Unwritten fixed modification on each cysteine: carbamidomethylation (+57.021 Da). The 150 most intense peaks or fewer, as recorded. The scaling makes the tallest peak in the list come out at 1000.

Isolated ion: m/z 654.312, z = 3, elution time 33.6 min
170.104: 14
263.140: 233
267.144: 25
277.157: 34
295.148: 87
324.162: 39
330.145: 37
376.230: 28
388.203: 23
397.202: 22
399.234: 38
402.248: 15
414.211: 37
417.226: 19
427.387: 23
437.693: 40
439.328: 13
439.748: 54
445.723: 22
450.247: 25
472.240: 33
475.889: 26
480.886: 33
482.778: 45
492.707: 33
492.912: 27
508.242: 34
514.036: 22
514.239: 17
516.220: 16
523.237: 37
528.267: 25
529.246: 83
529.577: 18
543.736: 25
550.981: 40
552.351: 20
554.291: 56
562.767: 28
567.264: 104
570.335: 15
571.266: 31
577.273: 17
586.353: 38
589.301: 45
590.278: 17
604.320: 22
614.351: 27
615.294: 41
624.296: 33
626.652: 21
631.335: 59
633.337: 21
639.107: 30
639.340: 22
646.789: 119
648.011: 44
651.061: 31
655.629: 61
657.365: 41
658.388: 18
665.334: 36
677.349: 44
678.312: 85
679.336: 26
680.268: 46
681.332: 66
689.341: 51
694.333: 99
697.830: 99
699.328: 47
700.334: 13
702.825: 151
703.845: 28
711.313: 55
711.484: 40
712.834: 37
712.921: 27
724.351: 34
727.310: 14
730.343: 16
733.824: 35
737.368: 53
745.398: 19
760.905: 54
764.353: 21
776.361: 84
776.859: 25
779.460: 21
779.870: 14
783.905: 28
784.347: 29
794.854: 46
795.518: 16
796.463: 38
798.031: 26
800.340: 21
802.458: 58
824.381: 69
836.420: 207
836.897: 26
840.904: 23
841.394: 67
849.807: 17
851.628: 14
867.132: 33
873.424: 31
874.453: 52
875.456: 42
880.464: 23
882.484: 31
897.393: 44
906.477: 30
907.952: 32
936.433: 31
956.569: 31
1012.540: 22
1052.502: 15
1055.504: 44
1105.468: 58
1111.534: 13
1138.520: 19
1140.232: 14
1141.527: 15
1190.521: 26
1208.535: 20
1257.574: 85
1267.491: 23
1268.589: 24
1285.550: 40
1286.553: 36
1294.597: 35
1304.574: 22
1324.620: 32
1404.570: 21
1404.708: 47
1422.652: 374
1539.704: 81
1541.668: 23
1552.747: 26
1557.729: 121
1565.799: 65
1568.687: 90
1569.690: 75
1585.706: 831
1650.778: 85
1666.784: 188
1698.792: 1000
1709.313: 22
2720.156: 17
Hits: not identified

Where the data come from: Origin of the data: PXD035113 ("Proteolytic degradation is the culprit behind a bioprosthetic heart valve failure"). Material from Homo sapiens was analysed. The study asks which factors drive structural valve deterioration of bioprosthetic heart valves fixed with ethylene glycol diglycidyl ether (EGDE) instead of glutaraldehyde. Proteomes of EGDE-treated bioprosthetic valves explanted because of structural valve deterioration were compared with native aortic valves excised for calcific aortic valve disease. The digest was prepared with trypsin. The instrument used was maXis.